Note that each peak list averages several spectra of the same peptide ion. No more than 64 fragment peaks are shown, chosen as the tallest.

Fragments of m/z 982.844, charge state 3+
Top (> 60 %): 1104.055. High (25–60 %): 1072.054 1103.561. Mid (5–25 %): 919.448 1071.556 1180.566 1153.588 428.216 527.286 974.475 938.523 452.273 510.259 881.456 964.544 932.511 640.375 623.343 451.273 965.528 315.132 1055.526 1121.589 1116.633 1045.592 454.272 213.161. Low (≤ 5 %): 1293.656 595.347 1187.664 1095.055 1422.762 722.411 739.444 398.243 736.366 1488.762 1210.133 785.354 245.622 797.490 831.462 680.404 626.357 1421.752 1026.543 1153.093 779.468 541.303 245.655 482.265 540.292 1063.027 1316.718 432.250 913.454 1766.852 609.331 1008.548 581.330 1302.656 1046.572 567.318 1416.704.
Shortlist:
1) ALAAQGITVRQADYGDEAALTSALQGVEK, probability 0.90
Mods: none; Calculated monoisotopic mass: 2945.5094 Da; Explained intensity: 14%; Cleavages seen: 10 of 28; Protein match: Quinone oxidoreductase 2 (qorB, P39315); Position in protein: 40-68; Organism: Escherichia coli; Stretches of unproven order: A1-Q11, D13-Y14, G15-D16, S22-Q25, G26-K29
Fragment assignments: 432.250 = y4 | 736.366 = y15-NH3(2+) | 831.462 = y8 | 919.448 = y18(2+) | 932.511 = y9 | 974.475 = y19-H2O(2+) | 1045.592 = y10 | 1116.633 = y11 | 1187.664 = y12 | 1316.718 = y13 | 1488.762 = y15 | 1766.852 = y17

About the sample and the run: Source organism: Escherichia coli. MS/MS fragmentation: HCD.